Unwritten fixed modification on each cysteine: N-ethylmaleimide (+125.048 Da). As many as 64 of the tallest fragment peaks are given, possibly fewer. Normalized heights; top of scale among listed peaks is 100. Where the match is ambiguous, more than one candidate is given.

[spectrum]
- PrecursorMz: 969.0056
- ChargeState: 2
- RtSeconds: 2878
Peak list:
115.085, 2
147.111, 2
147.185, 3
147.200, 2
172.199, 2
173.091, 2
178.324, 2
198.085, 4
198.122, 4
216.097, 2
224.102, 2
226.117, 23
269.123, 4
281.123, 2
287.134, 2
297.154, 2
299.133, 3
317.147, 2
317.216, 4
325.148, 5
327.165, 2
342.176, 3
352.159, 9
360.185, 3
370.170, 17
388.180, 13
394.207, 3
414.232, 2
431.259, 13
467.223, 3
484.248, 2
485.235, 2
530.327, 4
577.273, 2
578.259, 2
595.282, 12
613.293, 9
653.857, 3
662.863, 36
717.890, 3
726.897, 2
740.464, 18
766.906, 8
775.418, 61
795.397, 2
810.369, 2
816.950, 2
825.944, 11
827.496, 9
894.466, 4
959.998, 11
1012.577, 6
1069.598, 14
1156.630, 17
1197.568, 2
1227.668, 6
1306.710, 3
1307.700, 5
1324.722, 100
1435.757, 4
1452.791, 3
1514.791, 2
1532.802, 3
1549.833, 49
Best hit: AGSATPQPASGGQSPLVNGLK (firm)
Modifications: none; Chemical formula: C82H137N25O29; Monoisotopic mass: 1936.0014 Da; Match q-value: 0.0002; Measured neutral mass: 1935.997 Da; Residues whose order the peaks leave open: A1-S3, G12-Q13, P15-L16, G19-L20
Ion assignments: y14+ 1324.72, y16++ 775.42, y16+ 1549.83, y14++ 662.86, int(PQ) 226.12, y7+ 740.46, b5-H2O+ 370.17, y12+ 1156.63, y11+ 1069.60, b5+ 388.18, y4+ 431.26, b7-H2O+ 595.28, y17++ 825.94, precursor-H2O++ 960.00, b7+ 613.29, y8+ 827.50, y16-NH3++ 766.91, y13+ 1227.67, y10+ 1012.58, y14-NH3+ 1307.70, y3+ 317.22, y15-NH3+ 1435.76, b4-H2O+ 269.12, y5+ 530.33, int(PQ-CO) 198.12, b3-H2O+ 198.09, int(PQPA) 394.21, y16-NH3+ 1532.80, a5+ 360.19, y14-H2O+ 1306.71, b6-H2O+ 467.22, y15+ 1452.79, y14-H2O++ 653.86, y15-H2O++ 717.89, y1+ 147.11, b3+ 216.10, b6+ 485.24, b4+ 287.13, int(GSAT) 317.15, int(AT) 173.09, int(QPA) 297.15, y4-NH3+ 414.23, int(TPQ) 327.17, y15++ 726.90

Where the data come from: Species listed for the study: Yarrowia lipolytica and Rhodotorula toruloides. Sample conditions: strain: IFO0880; material: cells; method: label-free data-dependent acquisition, Orbitrap Fusion Lumos. The digesting enzyme was trypsin. MS/MS fragmentation: HCD.